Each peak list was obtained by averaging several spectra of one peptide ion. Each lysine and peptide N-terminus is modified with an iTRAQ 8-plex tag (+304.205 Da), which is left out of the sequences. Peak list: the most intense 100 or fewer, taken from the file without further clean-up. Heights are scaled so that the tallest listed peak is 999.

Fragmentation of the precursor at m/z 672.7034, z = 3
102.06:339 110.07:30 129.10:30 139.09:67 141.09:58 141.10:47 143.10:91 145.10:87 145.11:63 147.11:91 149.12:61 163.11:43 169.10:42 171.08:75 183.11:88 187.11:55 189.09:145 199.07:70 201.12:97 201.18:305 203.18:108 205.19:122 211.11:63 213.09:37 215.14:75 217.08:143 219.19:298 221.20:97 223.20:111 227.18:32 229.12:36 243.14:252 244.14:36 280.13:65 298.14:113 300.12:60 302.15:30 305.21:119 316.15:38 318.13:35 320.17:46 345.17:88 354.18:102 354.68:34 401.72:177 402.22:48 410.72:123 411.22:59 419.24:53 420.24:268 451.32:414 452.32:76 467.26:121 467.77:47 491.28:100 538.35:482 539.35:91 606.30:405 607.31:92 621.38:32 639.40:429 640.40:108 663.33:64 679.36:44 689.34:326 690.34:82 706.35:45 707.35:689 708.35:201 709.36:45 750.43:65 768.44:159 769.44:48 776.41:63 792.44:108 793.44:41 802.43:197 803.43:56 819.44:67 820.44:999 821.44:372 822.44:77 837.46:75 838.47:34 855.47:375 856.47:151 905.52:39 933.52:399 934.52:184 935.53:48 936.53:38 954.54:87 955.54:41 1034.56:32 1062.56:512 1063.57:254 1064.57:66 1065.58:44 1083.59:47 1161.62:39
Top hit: DADTLLEVSETSK (very high)
Bond coverage: 12 of 12
Source protein: Pantothenate synthetase (panC, P31663)
Position in protein: 247-259
Species: Escherichia coli
Explained peaks:
b5: 820.44
b4: 707.35
b7: 1062.56
y2: 538.35
y3: 639.40
y1: 451.32
b3: 606.30
b6: 933.52
y5: 855.47
b5 M+1: 821.44
immonium E: 102.06
b4-H2O: 689.34
b1: 420.24
b7 M+1: 1063.57
LE internal: 243.14
b4 M+1: 708.35
b5-H2O: 802.43
b6 M+1: 934.52
y4: 768.44
y5 M+1: 856.47
TS internal: 189.09
DT internal: 217.08
cleaved tag: 305.21
EVS-H2O internal: 298.14
y3 M+1: 640.40
a5: 792.44
b2: 491.28
EV-CO internal: 201.12
b3 M+1: 607.31
y2 M+1: 539.35
y6: 954.54
b4-H2O M+1: 690.34
b5 M+2: 822.44
y1 M+1: 452.32
y5-H2O: 837.46
TS-H2O internal: 171.08
TL internal: 215.14
DT-H2O internal: 199.07
b7 M+2: 1064.57
y4-H2O: 750.43
EV-H2O internal: 211.11
SET-H2O internal: 300.12
b5-H2O M+1: 803.43
VS internal: 187.11
y5-H2O^2+: 419.24
b6 M+2: 935.53
y4 M+1: 769.44
y7: 1083.59
b4 M+2: 709.36
a4: 679.36
b7 M+3: 1065.58
VS-H2O internal: 169.10
a5 M+1: 793.44
y6 M+1: 955.54
a6: 905.52
b8: 1161.62
EVS internal: 316.15
b6 M+3: 936.53
EV internal: 229.12
LE internal M+1: 244.14
SET internal: 318.13
y5-H2O M+1: 838.47
y3-H2O: 621.38
LL internal: 227.18
a7: 1034.56

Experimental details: The origin of the sample is Escherichia coli. How were the ions fragmented? By HCD.